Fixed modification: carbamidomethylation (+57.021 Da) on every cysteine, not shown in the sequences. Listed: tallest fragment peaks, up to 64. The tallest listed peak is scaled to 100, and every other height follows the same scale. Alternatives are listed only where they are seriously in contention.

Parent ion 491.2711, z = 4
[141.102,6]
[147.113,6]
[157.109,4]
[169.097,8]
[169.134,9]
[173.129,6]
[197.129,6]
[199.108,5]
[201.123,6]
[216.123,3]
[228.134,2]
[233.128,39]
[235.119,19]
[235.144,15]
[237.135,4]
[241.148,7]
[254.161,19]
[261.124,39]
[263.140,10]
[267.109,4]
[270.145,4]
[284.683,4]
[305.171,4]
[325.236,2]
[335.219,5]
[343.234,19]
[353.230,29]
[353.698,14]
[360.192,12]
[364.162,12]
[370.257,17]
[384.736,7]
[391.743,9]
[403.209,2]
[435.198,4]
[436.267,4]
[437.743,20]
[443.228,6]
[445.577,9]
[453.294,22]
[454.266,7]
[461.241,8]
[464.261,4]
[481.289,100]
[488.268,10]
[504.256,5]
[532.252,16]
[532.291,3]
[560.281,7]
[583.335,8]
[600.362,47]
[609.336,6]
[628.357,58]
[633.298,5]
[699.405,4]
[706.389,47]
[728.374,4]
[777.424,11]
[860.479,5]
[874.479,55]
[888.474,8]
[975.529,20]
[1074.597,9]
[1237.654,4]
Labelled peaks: 141.102 [internal PA-CO]; 147.113 [y1+]; 169.097 [internal PA]; 169.134 [internal PV-CO]; 173.129 [internal VT-CO]; 197.129 [internal PV]; 199.108 [internal TP]; 201.123 [internal VT]; 228.134 [internal VQ]; 233.128 [internal PY-CO]; 235.119 [internal PH]; 235.144 [internal YV-CO]; 237.135 [b2-NH3+]; 241.148 [b4++]; 254.161 [b2+]; 261.124 [internal PY]; 263.140 [internal YV]; 267.109 [internal HE]; 270.145 [internal TPA]; 305.171 [y5++]; 325.236 [a3+]; 335.219 [b3-H2O+]; 343.234 [y3+]; 353.230 [b3+]; 353.698 [y6++]; 360.192 [internal PYV]; 364.162 [internal PHE]; 403.209 [internal PAPH]; 435.198 [internal APHE]; 437.743 [y8++]; 445.577 [y12+++]; 453.294 [a4+]; 454.266 [y4-H2O+]; 461.241 [internal PYVT]; 464.261 [b4-NH3+]; 481.289 [b4+]; 488.268 [y9++]; 532.252 [internal PAPHE]; 560.281 [internal PHEPV]; 600.362 [a5+]; 609.336 [y5+]; 628.357 [b5+]; 706.389 [y6+]; 777.424 [y7+]; 860.479 [a7+]; 874.479 [y8+]; 888.474 [b7+]; 975.529 [y9+]; 1074.597 [y10+]; 1237.654 [y11+]
First choice: RPVQFPYVTPAPHEPVK, probability 99%
Modifications: none; Molecular formula: C93H140N24O23; Calculated monoisotopic mass: 1961.0523 Da; Error: +1.5 ppm; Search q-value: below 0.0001; From protein: E3 ubiquitin-protein ligase MGRN1 (Mgrn1, Q9D074); Position in protein: 66-82; Protein's organism: Mus musculus; Observed mass: 1961.055 Da; Stretches of unproven order: R1-P2, H13-E14, P15-V16

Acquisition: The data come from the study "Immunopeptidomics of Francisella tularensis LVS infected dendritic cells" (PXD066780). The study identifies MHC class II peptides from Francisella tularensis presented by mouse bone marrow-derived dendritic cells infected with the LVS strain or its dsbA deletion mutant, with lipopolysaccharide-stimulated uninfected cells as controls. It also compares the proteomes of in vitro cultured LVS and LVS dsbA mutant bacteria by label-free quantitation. The workflow contained no protease digestion step. Instrument used: Q Exactive.